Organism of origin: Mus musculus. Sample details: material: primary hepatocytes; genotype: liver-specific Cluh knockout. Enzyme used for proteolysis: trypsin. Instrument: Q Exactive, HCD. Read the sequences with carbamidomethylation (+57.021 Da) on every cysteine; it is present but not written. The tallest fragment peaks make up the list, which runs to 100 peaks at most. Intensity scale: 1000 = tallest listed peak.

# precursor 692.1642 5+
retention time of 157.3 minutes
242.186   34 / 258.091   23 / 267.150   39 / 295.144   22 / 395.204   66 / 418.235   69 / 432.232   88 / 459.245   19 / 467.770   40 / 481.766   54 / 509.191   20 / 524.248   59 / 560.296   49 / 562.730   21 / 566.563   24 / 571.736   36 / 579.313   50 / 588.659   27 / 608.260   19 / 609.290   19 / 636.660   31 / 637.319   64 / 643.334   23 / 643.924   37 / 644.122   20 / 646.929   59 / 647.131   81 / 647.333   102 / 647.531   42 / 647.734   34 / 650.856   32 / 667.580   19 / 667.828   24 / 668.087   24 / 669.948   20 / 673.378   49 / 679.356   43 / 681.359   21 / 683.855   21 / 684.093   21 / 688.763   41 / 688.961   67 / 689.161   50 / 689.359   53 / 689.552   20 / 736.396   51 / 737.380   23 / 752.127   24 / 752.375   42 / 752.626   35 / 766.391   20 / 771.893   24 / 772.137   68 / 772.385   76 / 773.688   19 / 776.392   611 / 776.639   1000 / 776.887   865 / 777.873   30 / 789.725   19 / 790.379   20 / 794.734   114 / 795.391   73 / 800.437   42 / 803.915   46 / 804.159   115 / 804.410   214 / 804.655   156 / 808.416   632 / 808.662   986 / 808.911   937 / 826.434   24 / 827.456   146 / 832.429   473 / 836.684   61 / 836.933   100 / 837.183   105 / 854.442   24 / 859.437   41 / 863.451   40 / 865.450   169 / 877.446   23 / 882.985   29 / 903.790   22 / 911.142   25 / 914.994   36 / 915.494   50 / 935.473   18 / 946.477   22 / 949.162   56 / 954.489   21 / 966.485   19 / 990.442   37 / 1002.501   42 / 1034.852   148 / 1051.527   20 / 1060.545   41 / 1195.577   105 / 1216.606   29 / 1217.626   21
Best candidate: IIKPCNHVLSLSFPIRRDDGSWEVIEGYR
How sure: firm
Could also be: none in contention
Modifications: only the fixed ones | Formula: C155H242N44O44S | Calculated mass: 3455.7772 Da | Error: +2.1 ppm | Bonds covered: 15 of 28 | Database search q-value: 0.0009 | Protein match: Glutamate dehydrogenase 1, mitochondrial (Glud1, P26443) | Observed mass: 3455.785 Da
Assigned peaks: 395.20 = y3 | 432.23 = b7^2 | 481.77 = b8^2 | 524.25 = y4 | 637.32 = y5 | 646.93 = y27^5 | 647.13 = y27^5 iso1 | 647.33 = y27^5 iso2 | 647.53 = y27^5 iso3 | 673.38 = b12-NH3^2 | 688.76 = precursor-NH3^5 | 688.96 = precursor-NH3^5 iso1 | 689.16 = precursor-NH3^5 iso2 | 689.36 = precursor-NH3^5 iso3 | 736.40 = y6 | 794.73 = y20^3 | 832.43 = y21^3 | 863.45 = b7 | 865.45 = y7 | 911.14 = y23^3 | 949.16 = y24^3 | 1002.50 = y25^3 | 1034.85 = y26^3 | 1051.53 = y8 | 1195.58 = y10